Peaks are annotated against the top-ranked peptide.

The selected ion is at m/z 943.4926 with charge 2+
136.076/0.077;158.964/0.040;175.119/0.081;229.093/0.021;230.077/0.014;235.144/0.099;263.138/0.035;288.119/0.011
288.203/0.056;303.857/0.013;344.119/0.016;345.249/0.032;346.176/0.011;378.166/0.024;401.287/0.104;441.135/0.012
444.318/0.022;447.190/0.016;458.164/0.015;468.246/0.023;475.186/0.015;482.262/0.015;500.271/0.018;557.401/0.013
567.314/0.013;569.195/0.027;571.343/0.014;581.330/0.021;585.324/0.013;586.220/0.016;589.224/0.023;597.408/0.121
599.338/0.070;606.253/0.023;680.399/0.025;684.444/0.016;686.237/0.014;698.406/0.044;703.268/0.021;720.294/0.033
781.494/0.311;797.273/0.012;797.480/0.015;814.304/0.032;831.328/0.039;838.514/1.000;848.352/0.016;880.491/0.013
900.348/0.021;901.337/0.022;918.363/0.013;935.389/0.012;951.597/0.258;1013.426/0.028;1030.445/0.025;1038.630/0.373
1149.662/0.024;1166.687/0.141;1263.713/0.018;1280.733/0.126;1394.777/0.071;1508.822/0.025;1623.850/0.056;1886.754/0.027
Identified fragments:
mz,ion
175.12,y1+ +R
288.20,y2+ +I
401.29,y3+ +I
597.41,y5+ +PV
684.44,y6+ +S
781.49,y7+ +P
838.51,y8+ +G
951.60,y9+ +I
1038.63,y10+ +S
1166.69,y11+ +Q
1280.73,y12+ +N
1394.78,y13+ +N
1508.82,y14+ +N
1623.85,y15+ +D
263.14,b2+ +YV
378.17,b3+ +D
606.25,b5+ +NN
720.29,b6+ +N
848.35,b7+ +Q
935.39,b8+ +S
1149.66,y11-NH3+
1263.71,y12-NH3+
475.19,b4-NH3+
589.22,b5-NH3+
703.27,b6-NH3+
831.33,b7-NH3+
918.36,b8-NH3+
235.14,a2+
229.09,internal-NN
230.08,internal-DN
344.12,internal-DNN
458.16,internal-DNNN
136.08,Y immonium
Rank 1: YVDNNNQSIGPSPVIIR
How sure: 0.99
Also possible: none
PTMs: none
Chemical formula: C82H132N24O27
Calculated mass: 1884.9694 Da
Intensity explained: 83%
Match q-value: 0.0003
Protein: Blue (type 1) copper domain-containing protein (NVIE_025630, A0A060HMW5)
Species: Nitrososphaera viennensis
Neutral mass: 1884.971 Da

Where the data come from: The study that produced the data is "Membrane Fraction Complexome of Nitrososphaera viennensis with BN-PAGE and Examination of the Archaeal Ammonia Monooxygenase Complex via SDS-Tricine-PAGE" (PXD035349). Taxon: Nitrososphaera viennensis EN76. Proteins were cut into peptides with trypsin. Data were collected on Q Exactive HF. Charge deconvolution was applied to those fragments whose charge was readable.